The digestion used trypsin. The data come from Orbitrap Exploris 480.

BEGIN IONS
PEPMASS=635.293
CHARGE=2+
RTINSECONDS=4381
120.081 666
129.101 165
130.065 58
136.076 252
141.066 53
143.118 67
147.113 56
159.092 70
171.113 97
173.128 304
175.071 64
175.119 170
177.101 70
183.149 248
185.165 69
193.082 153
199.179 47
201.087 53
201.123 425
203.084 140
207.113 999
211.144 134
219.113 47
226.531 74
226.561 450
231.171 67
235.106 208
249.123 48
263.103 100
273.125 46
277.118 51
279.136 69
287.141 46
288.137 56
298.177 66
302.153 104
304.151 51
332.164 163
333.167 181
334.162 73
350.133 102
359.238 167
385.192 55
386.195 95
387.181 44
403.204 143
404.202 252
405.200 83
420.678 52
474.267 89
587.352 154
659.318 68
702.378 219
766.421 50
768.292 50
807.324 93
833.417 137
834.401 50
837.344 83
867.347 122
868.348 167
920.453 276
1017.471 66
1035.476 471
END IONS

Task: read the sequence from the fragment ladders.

At charge 2+, a precursor m/z of 635.293 gives a neutral mass of 1268.571 Da.

For the y series, read from the C-terminus and start from water plus a proton (19.018):
y1 175.119: +156.101 = R
y3 359.238: +184.119 = possibly A + L/I
y4 474.267: +115.029 = D
y5 587.352: +113.085 = L/I
y6 702.378: +115.026 = D
y7 833.417: +131.039 = M
y8 920.453: +87.036 = S
y9 1035.476: +115.023 = D
Step from the last y ion to MH+: 234.10 = possibly A + Y, or F + S, or H + P

The b ions, taken from the N-terminus, build up from a proton (1.007):
b2 235.106: +234.099 = possibly A + Y, or F + S, or H + P
b3 350.133: +115.027 = D

Sequence with mass gaps: {234.099}DSMDLD{184.119}R. Mass does not tell L from I, so L stands for either.

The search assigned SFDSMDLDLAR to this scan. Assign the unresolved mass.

SF weighs 234.100, for the gap of 234.099.
LA weighs 184.121, for the gap of 184.119.
Total: 1268.571 Da calculated, 1268.571 Da from the precursor.

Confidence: 99%
Fragment annotation: F immonium = 120.081, y(1) = 175.119, a(2) = 207.113, b(2) = 235.106, b(3) = 350.133, y(3) = 359.238, y(4) = 474.267, y(5) = 587.352, y(6) = 702.378, y(7) = 833.417, y(8) = 920.453, y(9)-H2O = 1017.471, y(9) = 1035.476